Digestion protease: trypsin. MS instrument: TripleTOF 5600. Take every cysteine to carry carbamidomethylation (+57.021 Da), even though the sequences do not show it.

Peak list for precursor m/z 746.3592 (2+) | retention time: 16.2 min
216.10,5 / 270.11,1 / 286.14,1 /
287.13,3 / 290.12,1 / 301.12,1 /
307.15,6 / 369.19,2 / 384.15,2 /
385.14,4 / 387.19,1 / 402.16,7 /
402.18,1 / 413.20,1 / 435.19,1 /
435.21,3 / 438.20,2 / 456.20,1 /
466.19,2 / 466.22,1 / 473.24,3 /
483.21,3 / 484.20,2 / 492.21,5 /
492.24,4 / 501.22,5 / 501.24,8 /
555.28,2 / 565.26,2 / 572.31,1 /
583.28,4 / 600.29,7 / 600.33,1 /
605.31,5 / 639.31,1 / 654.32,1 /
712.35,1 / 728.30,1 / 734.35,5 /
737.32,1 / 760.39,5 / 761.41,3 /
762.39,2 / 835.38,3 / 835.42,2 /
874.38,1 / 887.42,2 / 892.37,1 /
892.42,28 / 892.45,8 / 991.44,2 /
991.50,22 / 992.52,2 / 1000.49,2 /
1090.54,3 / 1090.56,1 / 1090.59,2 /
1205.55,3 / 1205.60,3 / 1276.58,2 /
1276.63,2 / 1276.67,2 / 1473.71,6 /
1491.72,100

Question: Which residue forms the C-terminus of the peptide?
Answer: Lysine (K)

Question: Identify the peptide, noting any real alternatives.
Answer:
1) TNADVVGTEIGGACK (99%)

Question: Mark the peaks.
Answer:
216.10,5 b_2 / 270.11,1 b_3-NH3 / 286.14,1 int ADV /
287.13,3 b_3 / 290.12,1 y_2-NH3 / 301.12,1 int NAD /
307.15,6 y_2 / 369.19,2 unknown / 384.15,2 b_4-H2O /
385.14,4 b_4-NH3 / 387.19,1 int VGTE / 402.16,7 b_4 /
402.18,1 unknown / 413.20,1 unknown / 435.19,1 unknown /
435.21,3 y_4 / 438.20,2 y_9-NH3++ / 456.20,1 unknown /
466.19,2 unknown / 466.22,1 unknown / 473.24,3 a_5 /
483.21,3 b_5-H2O / 484.20,2 b_5-NH3 / 492.21,5 unknown /
492.24,4 y_5 / 501.22,5 unknown / 501.24,8 b_5 /
555.28,2 unknown / 565.26,2 unknown / 572.31,1 a_6 /
583.28,4 b_6-NH3 / 600.29,7 b_6 / 600.33,1 unknown /
605.31,5 y_6 / 639.31,1 b_7-H2O / 654.32,1 unknown /
712.35,1 unknown / 728.30,1 unknown / 734.35,5 y_7 /
737.32,1 unknown / 760.39,5 unknown / 761.41,3 unknown /
762.39,2 unknown / 835.38,3 y_8 / 835.42,2 unknown /
874.38,1 y_9-H2O / 887.42,2 b_9 / 892.37,1 unknown /
892.42,28 y_9 / 892.45,8 unknown / 991.44,2 unknown /
991.50,22 y_10 / 992.52,2 unknown / 1000.49,2 b_10 /
1090.54,3 unknown / 1090.56,1 y_11 / 1090.59,2 unknown /
1205.55,3 unknown / 1205.60,3 y_12 / 1276.58,2 unknown /
1276.63,2 y_13 / 1276.67,2 unknown / 1473.71,6 unknown /
1491.72,100 precursor

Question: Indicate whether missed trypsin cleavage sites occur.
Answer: Zero.